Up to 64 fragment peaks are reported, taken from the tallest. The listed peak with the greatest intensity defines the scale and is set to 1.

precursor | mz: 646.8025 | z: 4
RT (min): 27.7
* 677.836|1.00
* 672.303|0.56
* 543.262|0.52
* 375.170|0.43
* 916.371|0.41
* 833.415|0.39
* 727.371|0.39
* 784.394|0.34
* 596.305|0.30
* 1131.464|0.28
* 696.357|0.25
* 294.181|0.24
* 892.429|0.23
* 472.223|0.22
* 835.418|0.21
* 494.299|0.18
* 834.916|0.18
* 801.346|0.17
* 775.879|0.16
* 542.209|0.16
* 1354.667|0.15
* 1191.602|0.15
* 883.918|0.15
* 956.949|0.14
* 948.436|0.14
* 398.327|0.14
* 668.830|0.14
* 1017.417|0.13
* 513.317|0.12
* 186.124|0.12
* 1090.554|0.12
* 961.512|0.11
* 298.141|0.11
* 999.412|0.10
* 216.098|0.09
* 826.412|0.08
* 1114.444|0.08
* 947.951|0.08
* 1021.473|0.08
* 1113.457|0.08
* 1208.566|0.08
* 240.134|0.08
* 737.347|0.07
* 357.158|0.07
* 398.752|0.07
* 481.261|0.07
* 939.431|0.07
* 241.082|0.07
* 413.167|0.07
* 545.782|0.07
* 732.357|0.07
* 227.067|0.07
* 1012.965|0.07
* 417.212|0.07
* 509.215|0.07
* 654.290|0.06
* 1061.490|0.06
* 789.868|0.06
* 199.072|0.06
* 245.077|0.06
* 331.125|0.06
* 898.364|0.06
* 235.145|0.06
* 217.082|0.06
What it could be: {"KMDPAEEDTNVYTEKHSDSLFK": "confident, 99%"}
Modified residues: none | Molecular formula: C111H170N28O41S | Calculated mass: 2583.1799 Da | From protein: Syndecan-2 (SDC2, P34741) | Position in protein: 120-141 | Organism: Homo sapiens | Residues the ladder does not order: K1-D3, S17-D18, S19-L20, F21-K22
Fragment annotation:
y11++: 677.836
b6: 672.303
b5: 543.262
b3: 375.170
b8: 916.371
y7: 833.415
y12++: 727.371
y13++: 784.394
y10++: 596.305
b10: 1131.464
y6: 696.357
y2: 294.181
y15++: 892.429
b4: 472.223
y14++ M+1: 835.418
y4: 494.299
y14++: 834.916
b7: 801.346
y13-NH3++: 775.879
PAEED internal: 542.209
y11: 1354.667
y10: 1191.602
y15-NH3++: 883.918
y16++: 956.949
y16-NH3++: 948.436
y11-H2O++: 668.830
b9: 1017.417
y9: 1090.554
y8: 961.512
PAE internal: 298.141
b9-H2O: 999.412
TN internal: 216.098
b10-NH3: 1114.444
y16-H2O++: 947.951
y17++: 1021.473
b10-H2O: 1113.457
y19+++: 737.347
b3-H2O: 357.158
y8++: 481.261
DPAE internal: 413.167
y9++: 545.782
ED-H2O internal: 227.067
y17-NH3++: 1012.965
y7++: 417.212
b9++: 509.215
b6-H2O: 654.290
DT-H2O internal: 199.072
ED internal: 245.077
DTN internal: 331.125
b8-H2O: 898.364
DT internal: 217.082

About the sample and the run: Origin (species): Homo sapiens. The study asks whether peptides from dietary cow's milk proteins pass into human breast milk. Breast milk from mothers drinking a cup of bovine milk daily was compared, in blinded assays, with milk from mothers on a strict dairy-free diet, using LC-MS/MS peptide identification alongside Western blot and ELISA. Recorded for this sample: material: breast milk. The digest was prepared with trypsin. Acquired with HCD fragmentation.